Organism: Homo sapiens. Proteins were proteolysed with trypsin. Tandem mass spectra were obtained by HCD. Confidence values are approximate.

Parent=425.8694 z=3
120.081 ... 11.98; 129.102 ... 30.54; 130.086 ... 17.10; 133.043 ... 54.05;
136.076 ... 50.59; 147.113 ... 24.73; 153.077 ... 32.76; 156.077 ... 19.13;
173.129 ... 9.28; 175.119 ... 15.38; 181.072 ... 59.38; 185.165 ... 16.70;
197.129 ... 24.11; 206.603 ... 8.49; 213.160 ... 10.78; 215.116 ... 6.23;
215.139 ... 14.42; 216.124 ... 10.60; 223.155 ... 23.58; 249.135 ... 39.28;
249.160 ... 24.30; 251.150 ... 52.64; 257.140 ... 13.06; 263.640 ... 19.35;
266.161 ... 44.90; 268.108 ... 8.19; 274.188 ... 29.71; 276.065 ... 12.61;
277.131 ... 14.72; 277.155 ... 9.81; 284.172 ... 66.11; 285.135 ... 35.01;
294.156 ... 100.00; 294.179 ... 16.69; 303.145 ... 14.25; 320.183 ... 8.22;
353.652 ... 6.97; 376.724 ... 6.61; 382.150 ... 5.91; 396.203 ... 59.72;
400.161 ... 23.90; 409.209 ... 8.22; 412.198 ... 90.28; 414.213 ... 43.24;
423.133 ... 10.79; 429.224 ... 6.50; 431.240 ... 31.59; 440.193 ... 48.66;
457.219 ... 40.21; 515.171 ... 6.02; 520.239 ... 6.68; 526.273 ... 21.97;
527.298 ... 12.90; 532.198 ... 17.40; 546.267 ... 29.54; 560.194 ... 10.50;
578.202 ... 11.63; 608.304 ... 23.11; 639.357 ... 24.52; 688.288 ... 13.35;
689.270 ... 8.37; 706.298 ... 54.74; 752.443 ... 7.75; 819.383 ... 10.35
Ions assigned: [(147.113, "y1"), (284.172, "y2"), (431.240, "y3"), (216.124, "y3(2+)"), (546.267, "y4"), (706.298, "y5"), (353.652, "y5(2+)"), (819.383, "y6"), (181.072, "b1"), (294.156, "b2"), (457.219, "b3"), (129.102, "y1-H2O"), (130.086, "y1-NH3"), (414.213, "y3-NH3"), (688.288, "y5-H2O"), (689.270, "y5-NH3"), (153.077, "a1"), (266.161, "a2"), (429.224, "a3"), (249.160, "int. LY-CO"), (257.140, "int. FH-CO"), (276.065, "int. C(cam)D"), (277.155, "int. LY"), (285.135, "int. FH"), (400.161, "int. DFH"), (423.133, "int. C(cam)DF"), (560.194, "int. C(cam)DFH"), (120.081, "F immonium"), (133.043, "C(cam) immonium"), (136.076, "Y immonium")]
Candidates, best first:
- (carb)-HLYIC(cam)DFHK: 99%
Mods: carbamylation on the N-terminus and carbamidomethylation on C5; Error: -0.2 ppm; Matched intensity: 56%; Cleavages seen: 8 of 8; Protein: Histone deacetylase complex subunit SAP30L (SAP30L, Q9HAJ7); Residues: 70-78; Precursor neutral mass: 1274.586 Da; Residues the ladder does not order: none